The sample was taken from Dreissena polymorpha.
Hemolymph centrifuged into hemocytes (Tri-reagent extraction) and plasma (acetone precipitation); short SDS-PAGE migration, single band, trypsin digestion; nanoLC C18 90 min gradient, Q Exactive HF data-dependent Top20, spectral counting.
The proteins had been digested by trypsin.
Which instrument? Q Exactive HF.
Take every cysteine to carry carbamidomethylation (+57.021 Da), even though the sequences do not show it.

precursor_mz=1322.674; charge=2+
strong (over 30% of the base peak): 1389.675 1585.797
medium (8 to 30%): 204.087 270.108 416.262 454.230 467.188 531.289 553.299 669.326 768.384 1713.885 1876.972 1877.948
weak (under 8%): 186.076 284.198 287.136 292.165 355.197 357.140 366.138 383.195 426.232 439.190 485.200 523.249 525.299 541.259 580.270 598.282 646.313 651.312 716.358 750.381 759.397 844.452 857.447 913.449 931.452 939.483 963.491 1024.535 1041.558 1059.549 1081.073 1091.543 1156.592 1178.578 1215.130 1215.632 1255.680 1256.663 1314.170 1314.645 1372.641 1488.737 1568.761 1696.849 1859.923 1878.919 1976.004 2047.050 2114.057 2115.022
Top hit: GASPGDIAVYKPVPNSQGFLDDLQR (very strong)
Molecular formula: C117H182N32O38
Theoretical neutral mass: 2643.3293 Da
Share of listed intensity explained: 80%
Backbone bonds with an ion: 16 of 24
Neutral mass: 2643.333 Da
Residues the ladder does not order: G1-S3, P4-D6, P14-N15, G18-F19, L23-R25
Matched peaks:
- internal-PGD, 270.108
- internal-IAV, 284.198
- internal-YK, 292.165
- internal-SPGD, 357.140
- internal-PGDI, 383.195
- y3, 416.262
- internal-PGDIA, 454.230
- b6-H2O, 467.188
- b6, 485.200
- y4, 531.289
- internal-PGDIAV, 553.299
- b7-H2O, 580.270
- b7, 598.282
- y5, 646.313
- b8-H2O, 651.312
- b8, 669.326
- b9-H2O, 750.381
- y6, 759.397
- b9, 768.384
- y15(2+), 857.447
- b10-H2O, 913.449
- b10, 931.452
- y8, 963.491
- b11, 1059.549
- y9, 1091.543
- b12, 1156.592
- y10, 1178.578
- y22(2+), 1215.130
- y22(2+) M+1, 1215.632
- b13, 1255.680
- prec-NH3(2+), 1314.170
- y12-NH3, 1372.641
- y12, 1389.675
- y13, 1488.737
- y14-NH3, 1568.761
- y14, 1585.797
- y15-NH3, 1696.849
- y15, 1713.885
- y16-NH3, 1859.923
- y16, 1876.972
- y17, 1976.004
- y18, 2047.050
- b21, 2114.057